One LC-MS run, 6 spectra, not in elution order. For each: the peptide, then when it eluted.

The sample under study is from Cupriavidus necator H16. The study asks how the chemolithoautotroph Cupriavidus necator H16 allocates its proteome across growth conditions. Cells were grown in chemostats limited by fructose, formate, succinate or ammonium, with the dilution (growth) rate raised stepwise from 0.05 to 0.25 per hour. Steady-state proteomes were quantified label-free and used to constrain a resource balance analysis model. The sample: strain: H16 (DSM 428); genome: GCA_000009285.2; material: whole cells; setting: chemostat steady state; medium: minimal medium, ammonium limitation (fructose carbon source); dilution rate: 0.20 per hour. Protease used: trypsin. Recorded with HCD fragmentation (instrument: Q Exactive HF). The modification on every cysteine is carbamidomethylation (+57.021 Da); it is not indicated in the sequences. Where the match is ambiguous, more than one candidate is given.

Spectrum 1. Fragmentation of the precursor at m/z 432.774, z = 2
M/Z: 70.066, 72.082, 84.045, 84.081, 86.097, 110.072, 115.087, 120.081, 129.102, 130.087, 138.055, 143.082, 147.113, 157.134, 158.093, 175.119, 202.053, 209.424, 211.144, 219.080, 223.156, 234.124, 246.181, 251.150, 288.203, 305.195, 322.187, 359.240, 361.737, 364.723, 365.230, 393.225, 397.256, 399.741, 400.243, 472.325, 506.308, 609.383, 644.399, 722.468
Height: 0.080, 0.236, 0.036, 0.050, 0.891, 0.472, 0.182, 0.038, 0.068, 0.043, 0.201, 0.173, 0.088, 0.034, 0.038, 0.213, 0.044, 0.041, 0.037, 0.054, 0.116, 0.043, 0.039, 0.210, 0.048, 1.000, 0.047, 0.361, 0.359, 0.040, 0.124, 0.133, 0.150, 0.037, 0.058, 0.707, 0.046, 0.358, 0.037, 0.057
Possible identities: {"AALHIALR": 0.99}
Annotation: Imm-L/I at 86.097 | Imm-H at 110.072 | a2 at 115.087 | b2 at 143.082 | y1-NH3 at 158.093 | y1 at 175.119 | internal LH-CO at 223.156 | internal LH at 251.150 | y2 at 288.203 | y5^2 at 305.195 | internal ALH at 322.187 | y3 at 359.240 | y6^2 at 361.737 | a4 at 365.230 | b4 at 393.225 | y7^2 at 397.256 | y4 at 472.325 | b5 at 506.308 | y5 at 609.383 | y6 at 722.468
Recorded at 28.8 min

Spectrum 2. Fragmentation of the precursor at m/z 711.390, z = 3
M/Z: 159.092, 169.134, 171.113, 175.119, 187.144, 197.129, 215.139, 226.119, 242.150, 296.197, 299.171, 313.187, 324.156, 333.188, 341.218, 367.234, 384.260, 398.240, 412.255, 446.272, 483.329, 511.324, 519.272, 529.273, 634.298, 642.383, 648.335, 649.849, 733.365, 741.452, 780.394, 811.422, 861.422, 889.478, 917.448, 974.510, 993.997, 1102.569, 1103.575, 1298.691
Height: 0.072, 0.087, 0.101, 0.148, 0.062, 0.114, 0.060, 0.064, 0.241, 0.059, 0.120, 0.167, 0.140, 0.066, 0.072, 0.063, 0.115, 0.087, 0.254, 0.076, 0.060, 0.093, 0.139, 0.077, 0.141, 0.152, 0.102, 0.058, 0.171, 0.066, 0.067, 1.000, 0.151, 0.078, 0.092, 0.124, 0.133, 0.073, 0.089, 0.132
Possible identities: {"GIAAVVPPEPVQLQVDACIR": 0.99}
Annotation: internal VP-CO at 169.134 | b2 at 171.113 | y1 at 175.119 | internal VP at 197.129 | b3 at 242.150 | internal VVP at 296.197 | b4 at 313.187 | internal PPE at 324.156 | internal VQL at 341.218 | internal AVVP at 367.234 | a5 at 384.260 | b5 at 412.255 | a6 at 483.329 | b6 at 511.324 | y4 at 519.272 | y5 at 634.298 | internal PPEPVQ at 648.335 | y11^2 at 649.849 | y6 at 733.365 | y14^2 at 811.422 | y7 at 861.422 | y8 at 974.510 | y9 at 1102.569 | y9 iso1 at 1103.575 | y11 at 1298.691
Recorded at 54.2 min

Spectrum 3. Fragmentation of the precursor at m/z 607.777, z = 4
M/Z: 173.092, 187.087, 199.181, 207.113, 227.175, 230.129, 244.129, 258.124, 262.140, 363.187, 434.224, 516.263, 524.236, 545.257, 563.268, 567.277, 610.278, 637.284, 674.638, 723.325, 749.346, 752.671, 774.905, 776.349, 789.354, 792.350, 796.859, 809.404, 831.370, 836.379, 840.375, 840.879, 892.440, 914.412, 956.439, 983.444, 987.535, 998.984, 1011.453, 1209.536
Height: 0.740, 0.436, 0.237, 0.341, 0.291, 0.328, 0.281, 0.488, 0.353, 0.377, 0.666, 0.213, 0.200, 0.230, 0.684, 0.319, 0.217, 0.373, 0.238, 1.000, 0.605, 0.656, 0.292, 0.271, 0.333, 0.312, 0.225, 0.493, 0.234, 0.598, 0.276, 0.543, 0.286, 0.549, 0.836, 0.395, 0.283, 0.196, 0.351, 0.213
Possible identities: {"TAAYGHFGREEPEFSWEATDK": 0.99}
Annotation: b2 at 173.092 | b3 at 244.129 | y2 at 262.140 | y3 at 363.187 | y4 at 434.224 | y5-H2O at 545.257 | y5 at 563.268 | b11^2 at 610.278 | y17^3 at 674.638 | b13^2 at 723.325 | y6 at 749.346 | y19^3 at 752.671 | y20^3 at 776.349 | b14^2 at 796.859 | b15-H2O^2 at 831.370 | y7 at 836.379 | b15^2 at 840.375 | y14^2 at 840.879 | y15^2 at 914.412 | y8 at 983.444 | y17^2 at 1011.453 | y10 at 1209.536
Recorded at 36.4 min

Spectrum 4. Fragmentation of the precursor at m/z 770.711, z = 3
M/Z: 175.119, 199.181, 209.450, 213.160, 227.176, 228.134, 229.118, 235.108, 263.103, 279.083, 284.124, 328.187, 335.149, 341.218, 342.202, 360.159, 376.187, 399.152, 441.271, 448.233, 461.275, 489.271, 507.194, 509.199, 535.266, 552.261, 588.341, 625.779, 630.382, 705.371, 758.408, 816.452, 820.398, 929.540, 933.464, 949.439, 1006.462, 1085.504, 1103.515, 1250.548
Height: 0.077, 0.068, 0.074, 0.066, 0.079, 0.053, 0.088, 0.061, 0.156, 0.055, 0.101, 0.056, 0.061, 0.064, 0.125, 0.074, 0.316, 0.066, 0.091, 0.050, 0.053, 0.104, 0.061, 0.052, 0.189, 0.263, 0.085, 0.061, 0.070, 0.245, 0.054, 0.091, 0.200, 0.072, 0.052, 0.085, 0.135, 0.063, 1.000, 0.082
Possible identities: {"FDLLVLDLMM(ox)PGEDGLSICR": 0.98}
Annotation: y1 at 175.119 | internal LL-CO at 199.181 | internal LV at 213.160 | internal LL at 227.176 | internal DL at 229.118 | a2 at 235.108 | b2 at 263.103 | internal MM(ox) at 279.083 | internal PGE at 284.124 | internal VLD at 328.187 | y2 at 335.149 | internal DLL at 342.202 | internal DLM at 360.159 | b3 at 376.187 | internal PGED at 399.152 | internal DLLV at 441.271 | y3 at 448.233 | a4 at 461.275 | b4 at 489.271 | internal DLMM(ox) at 507.194 | y4 at 535.266 | y10^2 at 552.261 | b5 at 588.341 | y11^2 at 625.779 | y6 at 705.371 | b7 at 816.452 | y7 at 820.398 | b8 at 929.540 | y8 at 949.439 | y9 at 1006.462 | y10-H2O at 1085.504 | y10 at 1103.515 | y11 at 1250.548
Recorded at 76.3 min

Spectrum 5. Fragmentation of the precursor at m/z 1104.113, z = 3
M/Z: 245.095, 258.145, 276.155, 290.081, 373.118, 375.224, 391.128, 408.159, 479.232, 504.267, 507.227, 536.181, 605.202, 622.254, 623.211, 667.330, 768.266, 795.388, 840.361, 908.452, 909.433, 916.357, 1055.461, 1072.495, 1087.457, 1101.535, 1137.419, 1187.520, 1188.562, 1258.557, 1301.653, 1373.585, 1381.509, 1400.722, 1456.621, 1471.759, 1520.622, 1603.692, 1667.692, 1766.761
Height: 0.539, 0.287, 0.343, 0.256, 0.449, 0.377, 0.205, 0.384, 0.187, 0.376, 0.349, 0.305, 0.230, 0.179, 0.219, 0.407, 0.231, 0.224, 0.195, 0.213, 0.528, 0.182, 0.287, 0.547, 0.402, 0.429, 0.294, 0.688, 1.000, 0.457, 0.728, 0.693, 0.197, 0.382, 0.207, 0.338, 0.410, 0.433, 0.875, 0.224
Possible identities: {"ECTYSYFADPM(ox)YVFM(ox)DADYNQYEVEK": 0.99}
Annotation: internal PM(ox) at 245.095 | y2-H2O at 258.145 | y2 at 276.155 | b2 at 290.081 | b3-H2O at 373.118 | y3 at 375.224 | b3 at 391.128 | internal PM(ox)Y at 408.159 | y4 at 504.267 | internal PM(ox)YV at 507.227 | b4-H2O at 536.181 | b5-H2O at 623.211 | y5 at 667.330 | y6 at 795.388 | y7 at 909.433 | y8-NH3 at 1055.461 | y8 at 1072.495 | y17^2 at 1087.457 | b9 at 1137.419 | y9 at 1187.520 | y10 at 1258.557 | y11 at 1373.585 | b11 at 1381.509 | y12-CH4SO at 1456.621 | y12 at 1520.622 | y13-CH4SO at 1603.692 | y13 at 1667.692 | y14 at 1766.761
Recorded at 58.5 min

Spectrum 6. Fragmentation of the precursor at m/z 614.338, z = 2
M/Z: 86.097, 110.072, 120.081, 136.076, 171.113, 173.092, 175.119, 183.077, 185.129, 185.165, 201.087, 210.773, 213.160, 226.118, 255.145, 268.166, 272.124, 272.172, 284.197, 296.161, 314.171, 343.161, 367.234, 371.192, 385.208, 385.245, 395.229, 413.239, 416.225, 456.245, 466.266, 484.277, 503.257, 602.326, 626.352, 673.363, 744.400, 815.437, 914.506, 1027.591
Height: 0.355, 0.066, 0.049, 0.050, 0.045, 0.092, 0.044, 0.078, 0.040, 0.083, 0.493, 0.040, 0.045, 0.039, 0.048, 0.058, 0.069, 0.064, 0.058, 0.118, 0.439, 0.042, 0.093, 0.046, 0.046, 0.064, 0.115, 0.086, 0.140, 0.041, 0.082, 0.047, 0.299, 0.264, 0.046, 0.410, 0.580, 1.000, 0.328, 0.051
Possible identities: {"EALVAAAVSGSPR": 0.99}
Annotation: Imm-L/I at 86.097 | internal VA at 171.113 | a2 at 173.092 | y1 at 175.119 | b2-H2O at 183.077 | internal AL at 185.129 | internal LV-CO at 185.165 | b2 at 201.087 | internal LV at 213.160 | y2-NH3 at 255.145 | y2 at 272.172 | internal ALV at 284.197 | b3-H2O at 296.161 | b3 at 314.171 | a4 at 385.245 | b4-H2O at 395.229 | b4 at 413.239 | y4 at 416.225 | b5-H2O at 466.266 | b5 at 484.277 | y5 at 503.257 | y6 at 602.326 | b7 at 626.352 | y7 at 673.363 | y8 at 744.400 | y9 at 815.437 | y10 at 914.506 | y11 at 1027.591
Recorded at 33.7 min